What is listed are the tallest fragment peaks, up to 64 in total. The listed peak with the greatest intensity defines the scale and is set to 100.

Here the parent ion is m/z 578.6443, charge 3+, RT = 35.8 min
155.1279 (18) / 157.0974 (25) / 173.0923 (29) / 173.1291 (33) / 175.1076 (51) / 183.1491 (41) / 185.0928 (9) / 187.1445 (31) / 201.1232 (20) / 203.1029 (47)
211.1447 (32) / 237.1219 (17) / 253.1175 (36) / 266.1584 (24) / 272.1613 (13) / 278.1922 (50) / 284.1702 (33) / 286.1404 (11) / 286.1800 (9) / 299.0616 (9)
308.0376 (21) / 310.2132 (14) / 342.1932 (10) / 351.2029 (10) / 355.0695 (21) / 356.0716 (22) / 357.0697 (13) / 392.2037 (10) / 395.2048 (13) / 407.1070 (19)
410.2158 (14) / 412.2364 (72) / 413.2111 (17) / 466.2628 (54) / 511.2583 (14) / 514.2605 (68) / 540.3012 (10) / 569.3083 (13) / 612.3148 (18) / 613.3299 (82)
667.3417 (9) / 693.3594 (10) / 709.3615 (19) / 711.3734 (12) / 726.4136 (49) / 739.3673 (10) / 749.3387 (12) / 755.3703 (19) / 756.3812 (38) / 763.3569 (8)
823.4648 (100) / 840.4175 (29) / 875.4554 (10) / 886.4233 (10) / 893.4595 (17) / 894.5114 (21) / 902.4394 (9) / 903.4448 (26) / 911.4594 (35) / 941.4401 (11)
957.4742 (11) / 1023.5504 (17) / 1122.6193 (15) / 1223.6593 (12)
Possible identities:
1. TTGDK(+8)TVEAPLVTEEK(+8) (confidence 99%)
Elemental formula: C61[13C]12H124N14[15N]4O29; Monoisotopic mass: 1732.9066 Da; Error: +2.6 ppm; Explained intensity: 61%; Backbone bonds with an ion: 12 of 15; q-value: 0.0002; Protein: Msx2-interacting protein (SPEN, Q96T58); Protein positions: 1657-1672; Order not shown by the fragments: G3-K5
Fragment annotation: {"y7": 823.4648, "y5": 613.3299, "y7^2": 412.2364, "y4": 514.2605, "a2": 175.1076, "y6": 726.4136, "b2": 203.1029, "PL-CO internal": 183.1491, "b9": 911.4594, "y2": 284.1702, "TV-CO internal": 173.1291, "PL internal": 211.1447, "b8": 840.4175, "y2-H2O": 266.1584, "y8": 894.5114, "TV internal": 201.1232, "y1": 155.1279, "b6": 612.3148, "b9-H2O": 893.4595, "y3": 413.2111, "y9": 1023.5504, "y10": 1122.6193, "TGDK(+8) internal": 410.2158, "b5": 511.2583, "PLV internal": 310.2132, "y3-H2O": 395.2048, "y11": 1223.6593, "b7": 711.3734, "b7-H2O": 693.3594, "PLVTE internal": 540.3012, "b2-H2O": 185.0928}

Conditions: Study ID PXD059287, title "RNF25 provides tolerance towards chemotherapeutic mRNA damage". Sample: Homo sapiens. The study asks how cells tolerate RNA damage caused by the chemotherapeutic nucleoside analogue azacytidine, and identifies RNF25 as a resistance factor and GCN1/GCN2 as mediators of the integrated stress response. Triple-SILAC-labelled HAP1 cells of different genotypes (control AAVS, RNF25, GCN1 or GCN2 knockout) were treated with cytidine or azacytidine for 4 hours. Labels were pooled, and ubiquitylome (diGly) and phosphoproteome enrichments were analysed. Conditions of this sample: strain: HAP1; material: cells; dose: 5 µM; time: 4 hours; extract: diGly (ubiquitin remnant) peptide enrichment. Proteins were cut into peptides with trypsin. Instrument used: Q Exactive Plus. Fragmentation used: HCD.